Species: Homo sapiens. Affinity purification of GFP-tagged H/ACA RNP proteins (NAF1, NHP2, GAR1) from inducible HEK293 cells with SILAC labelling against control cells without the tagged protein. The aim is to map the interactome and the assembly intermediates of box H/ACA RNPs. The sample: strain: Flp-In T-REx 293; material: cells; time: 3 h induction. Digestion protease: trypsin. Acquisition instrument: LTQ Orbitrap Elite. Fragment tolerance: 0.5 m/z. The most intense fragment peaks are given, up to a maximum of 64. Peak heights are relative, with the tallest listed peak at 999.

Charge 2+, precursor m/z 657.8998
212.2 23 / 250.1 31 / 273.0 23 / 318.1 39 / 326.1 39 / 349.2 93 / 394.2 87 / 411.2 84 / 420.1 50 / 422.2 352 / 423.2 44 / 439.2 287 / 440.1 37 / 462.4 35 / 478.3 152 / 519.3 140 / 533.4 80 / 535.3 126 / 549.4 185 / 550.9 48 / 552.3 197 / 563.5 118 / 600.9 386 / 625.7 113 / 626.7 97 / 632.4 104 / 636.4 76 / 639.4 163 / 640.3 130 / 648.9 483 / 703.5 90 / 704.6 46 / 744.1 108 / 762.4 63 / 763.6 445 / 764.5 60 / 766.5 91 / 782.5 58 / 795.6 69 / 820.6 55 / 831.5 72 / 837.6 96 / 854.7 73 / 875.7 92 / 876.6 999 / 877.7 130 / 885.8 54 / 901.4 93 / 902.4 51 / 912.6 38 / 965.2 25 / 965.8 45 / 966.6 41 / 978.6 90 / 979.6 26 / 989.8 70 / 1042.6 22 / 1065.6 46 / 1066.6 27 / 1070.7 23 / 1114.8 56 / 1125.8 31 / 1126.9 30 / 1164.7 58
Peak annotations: 212.2 = b3 | 250.1 = y2 | 326.1 = b4 | 411.2 = a5 | 422.2 = b5-NH3 | 423.2 = b5-NH3 iso1 | 439.2 = b5 | 440.1 = b5 iso1 | 478.3 = y4 | 535.3 = b6-NH3 | 549.4 = y5 | 552.3 = b6 | 600.9 = y11++ | 636.4 = b7-NH3 | 648.9 = p-H2O++ | 763.6 = y7 | 764.5 = y7 iso1 | 766.5 = b8 | 820.6 = b9-NH3 | 837.6 = b9 | 876.6 = y8 | 877.7 = y8 iso1 | 989.8 = y9 | 1065.6 = b11 | 1066.6 = b11 iso1 | 1164.7 = b12
Proposed peptide: GGPNIITLADIVK(+4.03)
Certainty: near certain
Mods: a SILAC label on K13
Error: -0.5 ppm
Intensity explained: 64%
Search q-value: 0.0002
Observed mass: 1313.785 Da